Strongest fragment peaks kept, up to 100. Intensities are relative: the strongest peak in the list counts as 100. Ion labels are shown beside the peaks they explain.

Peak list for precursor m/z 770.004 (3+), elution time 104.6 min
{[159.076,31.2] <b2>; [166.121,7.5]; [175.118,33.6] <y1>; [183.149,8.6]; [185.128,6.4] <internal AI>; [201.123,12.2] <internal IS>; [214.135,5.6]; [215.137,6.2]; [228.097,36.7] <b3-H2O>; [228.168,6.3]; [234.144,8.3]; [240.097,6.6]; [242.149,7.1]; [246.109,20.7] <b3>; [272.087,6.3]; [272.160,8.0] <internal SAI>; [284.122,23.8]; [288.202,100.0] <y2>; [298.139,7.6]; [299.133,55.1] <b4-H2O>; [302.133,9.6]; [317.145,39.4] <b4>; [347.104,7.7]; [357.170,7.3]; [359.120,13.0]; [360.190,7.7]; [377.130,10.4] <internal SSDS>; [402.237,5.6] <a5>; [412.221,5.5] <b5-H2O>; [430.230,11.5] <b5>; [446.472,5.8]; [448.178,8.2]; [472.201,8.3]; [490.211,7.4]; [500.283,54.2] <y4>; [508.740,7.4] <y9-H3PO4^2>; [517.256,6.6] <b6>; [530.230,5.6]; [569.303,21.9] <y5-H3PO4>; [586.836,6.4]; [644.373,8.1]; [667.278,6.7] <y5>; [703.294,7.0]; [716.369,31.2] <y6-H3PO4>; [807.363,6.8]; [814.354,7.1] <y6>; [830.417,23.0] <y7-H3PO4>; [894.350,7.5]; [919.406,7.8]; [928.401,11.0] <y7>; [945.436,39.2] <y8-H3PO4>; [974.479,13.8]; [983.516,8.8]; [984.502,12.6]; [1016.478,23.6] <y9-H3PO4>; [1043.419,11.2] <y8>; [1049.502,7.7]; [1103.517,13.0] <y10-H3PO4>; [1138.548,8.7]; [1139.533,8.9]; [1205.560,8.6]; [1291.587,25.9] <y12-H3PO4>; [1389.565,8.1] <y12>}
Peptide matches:
1) SASAISSDSISTSADNFS[Phospho]PDLR 99%
Matched intensity: 70% | Backbone bonds with an ion: 13 of 21 | Source protein: Phosphatidylinositol-3,5-bisphosphate 3-phosphatase MTMR2 (Mtmr2, Q9Z2D1) | Precursor neutral mass: 2306.990 Da

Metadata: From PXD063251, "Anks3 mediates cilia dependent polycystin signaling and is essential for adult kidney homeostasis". The sample was taken from Mus musculus. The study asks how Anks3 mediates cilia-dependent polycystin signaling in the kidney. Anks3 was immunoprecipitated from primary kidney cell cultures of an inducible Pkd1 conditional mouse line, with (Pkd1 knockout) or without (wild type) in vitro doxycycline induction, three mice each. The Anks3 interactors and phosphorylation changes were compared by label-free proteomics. The protein sample was treated with trypsin for digestion. The mass spectrometer was Q Exactive Plus.